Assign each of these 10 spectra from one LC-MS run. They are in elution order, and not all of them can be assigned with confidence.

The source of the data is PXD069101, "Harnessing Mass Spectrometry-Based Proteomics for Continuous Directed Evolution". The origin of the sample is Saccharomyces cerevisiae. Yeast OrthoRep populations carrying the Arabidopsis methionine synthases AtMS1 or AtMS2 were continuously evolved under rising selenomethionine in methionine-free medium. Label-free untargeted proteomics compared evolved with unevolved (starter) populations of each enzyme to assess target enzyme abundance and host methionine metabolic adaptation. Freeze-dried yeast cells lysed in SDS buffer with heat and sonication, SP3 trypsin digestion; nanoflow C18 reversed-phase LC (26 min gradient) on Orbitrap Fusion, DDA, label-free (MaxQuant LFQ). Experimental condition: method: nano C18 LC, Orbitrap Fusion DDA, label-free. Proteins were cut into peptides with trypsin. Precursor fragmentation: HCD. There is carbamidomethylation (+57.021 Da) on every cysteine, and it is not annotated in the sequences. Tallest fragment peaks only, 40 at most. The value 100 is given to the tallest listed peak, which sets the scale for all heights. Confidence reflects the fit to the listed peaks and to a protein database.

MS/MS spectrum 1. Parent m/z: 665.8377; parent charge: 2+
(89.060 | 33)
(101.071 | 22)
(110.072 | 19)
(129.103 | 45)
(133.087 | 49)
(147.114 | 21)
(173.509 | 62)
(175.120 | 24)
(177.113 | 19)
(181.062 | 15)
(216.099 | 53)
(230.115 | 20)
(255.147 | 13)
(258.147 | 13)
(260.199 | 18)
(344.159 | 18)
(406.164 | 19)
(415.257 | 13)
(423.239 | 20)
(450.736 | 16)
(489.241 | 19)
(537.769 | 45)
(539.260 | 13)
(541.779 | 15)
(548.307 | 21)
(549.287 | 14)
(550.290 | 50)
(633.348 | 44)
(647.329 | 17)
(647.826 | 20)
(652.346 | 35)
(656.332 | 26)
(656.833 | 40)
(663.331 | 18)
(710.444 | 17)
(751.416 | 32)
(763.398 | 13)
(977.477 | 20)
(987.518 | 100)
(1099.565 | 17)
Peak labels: 147.114 is y1, 548.307 is y5, 987.518 is y9, 216.099 is b2, 344.159 is b3, 129.103 is y1-H2O, 549.287 is y10-H2O^2, 656.833 is precursor-H2O^2, 101.071 is imm. Q
ID: SQQPENVSNLSK 65%

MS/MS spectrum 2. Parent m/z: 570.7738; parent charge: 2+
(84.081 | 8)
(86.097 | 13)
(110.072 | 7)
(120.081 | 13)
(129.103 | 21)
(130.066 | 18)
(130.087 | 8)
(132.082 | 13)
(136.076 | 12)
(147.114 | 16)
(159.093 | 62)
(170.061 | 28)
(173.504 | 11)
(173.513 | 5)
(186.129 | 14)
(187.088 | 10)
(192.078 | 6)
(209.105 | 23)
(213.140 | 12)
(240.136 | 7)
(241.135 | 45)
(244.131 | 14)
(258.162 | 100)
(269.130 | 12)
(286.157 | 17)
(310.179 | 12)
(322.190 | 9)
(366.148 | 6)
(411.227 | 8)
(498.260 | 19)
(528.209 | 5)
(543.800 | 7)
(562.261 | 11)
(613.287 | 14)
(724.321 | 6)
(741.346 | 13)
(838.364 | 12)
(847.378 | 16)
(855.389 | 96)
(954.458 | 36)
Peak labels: 147.114 is y1, 310.179 is y2, 411.227 is y3, 498.260 is y4, 613.287 is y5, 741.346 is y6, 855.389 is y7, 954.458 is y8, 286.157 is b2, 129.103 is y1-H2O, 130.087 is y1-NH3, 724.321 is y6-NH3, 838.364 is y7-NH3, 258.162 is a2, 562.261 is precursor-NH3^2, 84.081 is imm. K-NH3, 136.076 is imm. Y, 159.093 is imm. W
ID: WVNQDSTYK 99%
Modified residues: none
Share of listed intensity explained: 62%

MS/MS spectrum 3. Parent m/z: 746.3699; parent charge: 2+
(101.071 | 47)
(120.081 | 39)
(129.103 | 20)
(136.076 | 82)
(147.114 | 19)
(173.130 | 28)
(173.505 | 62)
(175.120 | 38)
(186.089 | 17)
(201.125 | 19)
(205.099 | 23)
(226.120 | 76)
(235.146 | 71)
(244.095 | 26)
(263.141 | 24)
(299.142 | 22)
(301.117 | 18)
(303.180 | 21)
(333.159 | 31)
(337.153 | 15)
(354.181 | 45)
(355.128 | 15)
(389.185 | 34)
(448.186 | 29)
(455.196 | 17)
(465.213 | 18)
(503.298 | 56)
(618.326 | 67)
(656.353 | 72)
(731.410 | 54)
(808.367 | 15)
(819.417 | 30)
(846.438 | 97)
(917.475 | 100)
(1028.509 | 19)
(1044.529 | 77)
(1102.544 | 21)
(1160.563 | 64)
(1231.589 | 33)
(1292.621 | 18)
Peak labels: 147.114 is y1, 244.095 is b2, 301.117 is b3, 448.186 is b4, 129.103 is y1-H2O, 101.071 is a1, 120.081 is imm. F
ID: QDGFQQPQAFTPK 30%; alternatively WQDELKEVCQR at M+1 5%

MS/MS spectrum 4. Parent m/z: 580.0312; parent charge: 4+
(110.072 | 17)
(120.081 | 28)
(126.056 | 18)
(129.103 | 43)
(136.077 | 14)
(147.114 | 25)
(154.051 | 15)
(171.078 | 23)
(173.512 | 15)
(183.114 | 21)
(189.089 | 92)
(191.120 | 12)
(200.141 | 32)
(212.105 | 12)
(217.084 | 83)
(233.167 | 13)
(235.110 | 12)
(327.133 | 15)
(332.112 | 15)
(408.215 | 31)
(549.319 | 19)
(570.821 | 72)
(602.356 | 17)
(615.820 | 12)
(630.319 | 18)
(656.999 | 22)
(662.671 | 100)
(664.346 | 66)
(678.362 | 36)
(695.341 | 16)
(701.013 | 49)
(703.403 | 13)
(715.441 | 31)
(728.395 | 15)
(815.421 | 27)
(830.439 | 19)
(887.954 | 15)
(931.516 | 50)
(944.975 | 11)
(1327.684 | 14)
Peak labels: 549.319 is y4, 678.362 is y5, 815.421 is y6, 408.215 is y6^2, 615.820 is y11^2, 1327.684 is y12, 664.346 is y12^2, 728.395 is y13^2, 830.439 is y15^2, 887.954 is y16^2, 944.975 is y17^2, 630.319 is y17^3, 662.671 is y18^3, 701.013 is y19^3, 217.084 is b2, 332.112 is b3, 189.089 is a2, 212.105 is int PN, 327.133 is int DPN, 110.072 is imm. H, 120.081 is imm. F
ID: SEDPNDGFKPSGGTLHELNFR 99%
Modified residues: none
Share of listed intensity explained: 60%

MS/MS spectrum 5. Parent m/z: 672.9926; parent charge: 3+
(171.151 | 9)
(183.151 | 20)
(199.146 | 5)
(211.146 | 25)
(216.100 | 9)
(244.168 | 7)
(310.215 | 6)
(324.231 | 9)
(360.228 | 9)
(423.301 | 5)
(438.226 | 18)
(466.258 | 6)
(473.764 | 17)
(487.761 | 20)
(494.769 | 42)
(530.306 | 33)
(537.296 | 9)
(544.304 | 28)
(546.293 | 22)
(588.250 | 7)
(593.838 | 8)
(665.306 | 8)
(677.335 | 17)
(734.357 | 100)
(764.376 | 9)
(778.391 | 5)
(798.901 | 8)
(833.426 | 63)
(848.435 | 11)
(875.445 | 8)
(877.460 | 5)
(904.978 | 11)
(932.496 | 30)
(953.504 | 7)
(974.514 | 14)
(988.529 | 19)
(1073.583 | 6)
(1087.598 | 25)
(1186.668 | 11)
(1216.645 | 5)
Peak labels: nothing assigned
ID: not identified

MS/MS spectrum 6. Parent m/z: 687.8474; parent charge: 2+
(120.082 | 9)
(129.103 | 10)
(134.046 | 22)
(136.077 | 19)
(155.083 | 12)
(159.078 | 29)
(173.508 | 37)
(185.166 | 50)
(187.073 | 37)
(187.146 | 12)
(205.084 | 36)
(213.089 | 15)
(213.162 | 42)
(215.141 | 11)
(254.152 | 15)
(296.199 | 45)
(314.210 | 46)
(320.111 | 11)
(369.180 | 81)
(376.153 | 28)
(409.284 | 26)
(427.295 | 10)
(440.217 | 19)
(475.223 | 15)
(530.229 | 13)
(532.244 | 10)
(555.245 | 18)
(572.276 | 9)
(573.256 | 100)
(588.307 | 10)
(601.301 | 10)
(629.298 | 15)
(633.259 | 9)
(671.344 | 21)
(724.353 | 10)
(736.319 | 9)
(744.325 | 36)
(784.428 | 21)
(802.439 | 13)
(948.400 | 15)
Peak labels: 134.046 is y1, 205.084 is y2, 320.111 is y3, 573.256 is y6, 736.319 is y7, 948.400 is y9, 213.162 is b2, 314.210 is b3, 427.295 is b4, 802.439 is b7, 187.073 is y2-H2O, 555.245 is y6-H2O, 296.199 is b3-H2O, 409.284 is b4-H2O, 784.428 is b7-H2O, 185.166 is a2, 155.083 is int PG, 187.146 is int IT-CO, 213.089 is int PD, 215.141 is int IT, 254.152 is int PGV, 369.180 is int PGVD, 376.153 is int PDY, 440.217 is int PGVDA, 530.229 is int PDYPG, 629.298 is int PDYPGV, 136.077 is imm. Y
ID: VITLPDYPGVDAD 99%
Modified residues: none
Share of listed intensity explained: 77%

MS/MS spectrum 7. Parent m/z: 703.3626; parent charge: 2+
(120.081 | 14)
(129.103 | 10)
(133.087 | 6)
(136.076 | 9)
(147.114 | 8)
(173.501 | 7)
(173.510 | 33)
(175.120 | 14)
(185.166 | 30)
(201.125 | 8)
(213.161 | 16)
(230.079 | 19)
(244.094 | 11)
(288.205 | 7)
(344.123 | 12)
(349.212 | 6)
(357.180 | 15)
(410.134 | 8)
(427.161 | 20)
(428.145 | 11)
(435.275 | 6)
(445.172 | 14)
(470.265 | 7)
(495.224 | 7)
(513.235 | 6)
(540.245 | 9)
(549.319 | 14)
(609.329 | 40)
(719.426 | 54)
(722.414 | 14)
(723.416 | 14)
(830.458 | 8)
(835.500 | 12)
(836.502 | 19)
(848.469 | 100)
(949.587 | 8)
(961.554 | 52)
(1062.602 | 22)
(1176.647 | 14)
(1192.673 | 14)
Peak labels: 175.120 is y1, 288.205 is y2, 435.275 is y3, 549.319 is y4, 719.426 is y6, 848.469 is y7, 961.554 is y8, 1062.602 is y9, 1176.647 is y10, 230.079 is b2, 344.123 is b3, 445.172 is b4, 830.458 is y7-H2O, 427.161 is b4-H2O, 428.145 is b4-NH3, 540.245 is b5-H2O, 120.081 is imm. F
ID: N(deam)NNTIEGLNFIR 50%; alternatively NN(deam)NTIEGLNFIR 45%

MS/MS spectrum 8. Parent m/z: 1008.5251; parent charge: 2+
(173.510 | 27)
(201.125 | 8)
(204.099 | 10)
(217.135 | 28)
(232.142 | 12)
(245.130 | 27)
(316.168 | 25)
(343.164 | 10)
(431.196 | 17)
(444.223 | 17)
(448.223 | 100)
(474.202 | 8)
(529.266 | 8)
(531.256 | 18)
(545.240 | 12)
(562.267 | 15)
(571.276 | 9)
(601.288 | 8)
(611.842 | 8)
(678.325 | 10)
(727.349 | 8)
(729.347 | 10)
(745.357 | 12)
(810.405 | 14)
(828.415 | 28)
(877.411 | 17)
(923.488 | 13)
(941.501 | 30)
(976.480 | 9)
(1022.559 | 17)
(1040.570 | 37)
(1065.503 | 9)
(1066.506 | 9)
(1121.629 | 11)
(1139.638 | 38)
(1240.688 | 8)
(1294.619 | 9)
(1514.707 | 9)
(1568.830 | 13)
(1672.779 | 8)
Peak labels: 204.099 is y2, 448.223 is y4, 562.267 is y5, 877.411 is y8, 976.480 is y9, 601.288 is b5, 729.347 is b6, 828.415 is b7, 941.501 is b8, 1040.570 is b9, 1139.638 is b10, 1240.688 is b11, 1568.830 is b14, 431.196 is y4-NH3, 545.240 is y5-NH3, 810.405 is b7-H2O, 923.488 is b8-H2O, 1022.559 is b9-H2O, 1121.629 is b10-H2O, 611.842 is b11-H2O^2, 201.125 is int VT, 217.135 is int PF-CO, 245.130 is int PF, 316.168 is int PFA, 343.164 is int VDQ, 474.202 is int DNPF
ID: EKEVDQVIVVTVDNPFAN 99%
Modified residues: none
Share of listed intensity explained: 76%

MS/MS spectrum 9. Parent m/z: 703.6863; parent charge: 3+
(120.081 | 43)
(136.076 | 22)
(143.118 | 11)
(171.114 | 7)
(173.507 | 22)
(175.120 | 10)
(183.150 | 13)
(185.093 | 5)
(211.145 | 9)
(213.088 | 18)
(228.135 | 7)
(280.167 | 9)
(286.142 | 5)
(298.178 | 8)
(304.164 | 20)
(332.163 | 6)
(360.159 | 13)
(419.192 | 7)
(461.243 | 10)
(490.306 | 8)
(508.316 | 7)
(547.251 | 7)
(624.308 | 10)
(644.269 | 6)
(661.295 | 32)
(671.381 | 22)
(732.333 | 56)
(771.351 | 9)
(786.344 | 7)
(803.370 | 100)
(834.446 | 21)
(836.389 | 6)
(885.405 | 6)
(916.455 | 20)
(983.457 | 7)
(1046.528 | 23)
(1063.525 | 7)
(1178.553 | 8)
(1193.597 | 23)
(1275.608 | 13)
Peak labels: 175.120 is y1, 304.164 is y2, 419.192 is y3, 547.251 is y4, 661.295 is y5, 732.333 is y6, 803.370 is y7, 916.455 is y8, 1063.525 is y9, 1178.553 is y10, 1275.608 is y11, 211.145 is b2, 508.316 is b5, 671.381 is b6, 834.446 is b7, 1046.528 is b9, 1193.597 is b10, 644.269 is y5-NH3, 786.344 is y7-NH3, 490.306 is b5-H2O, 183.150 is a2, 185.093 is int PS, 213.088 is int PD, 280.167 is int LPS-H2O, 298.178 is int LPS, 360.159 is int PDF, 461.243 is int PSIY, 624.308 is int PSIYY, 120.081 is imm. F, 136.076 is imm. Y
ID: PLPSIYYPDFIAANQDER 98%
Modified residues: none
Share of listed intensity explained: 87%

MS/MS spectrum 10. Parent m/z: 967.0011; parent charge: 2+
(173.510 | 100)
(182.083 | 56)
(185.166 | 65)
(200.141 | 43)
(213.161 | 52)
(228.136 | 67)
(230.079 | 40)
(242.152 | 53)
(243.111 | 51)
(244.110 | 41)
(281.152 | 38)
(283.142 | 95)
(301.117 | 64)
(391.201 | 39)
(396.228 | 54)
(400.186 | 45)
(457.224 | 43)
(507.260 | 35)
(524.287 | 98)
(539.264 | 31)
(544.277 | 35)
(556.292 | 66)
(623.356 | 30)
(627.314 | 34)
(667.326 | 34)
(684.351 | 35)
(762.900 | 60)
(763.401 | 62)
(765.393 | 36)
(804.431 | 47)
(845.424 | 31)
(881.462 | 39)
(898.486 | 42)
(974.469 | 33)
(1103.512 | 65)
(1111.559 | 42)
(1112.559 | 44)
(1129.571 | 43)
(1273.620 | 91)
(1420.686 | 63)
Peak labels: 182.083 is y1, 281.152 is y2, 804.431 is y7, 244.110 is b2, 457.224 is b4, 556.292 is b5, 684.351 is b6, 898.486 is b8, 1129.571 is b11, 391.201 is y3-H2O, 539.264 is b5-NH3, 667.326 is b6-NH3, 881.462 is b8-NH3, 1111.559 is b11-H2O, 283.142 is int PAN, 396.228 is int PANL, 524.287 is int PANLQ, 623.356 is int PANLQV, 1112.559 is b11-H2O+i
ID: WGVNVQTLSGSPANLQVY 90%
Modified residues: none
Share of listed intensity explained: 45%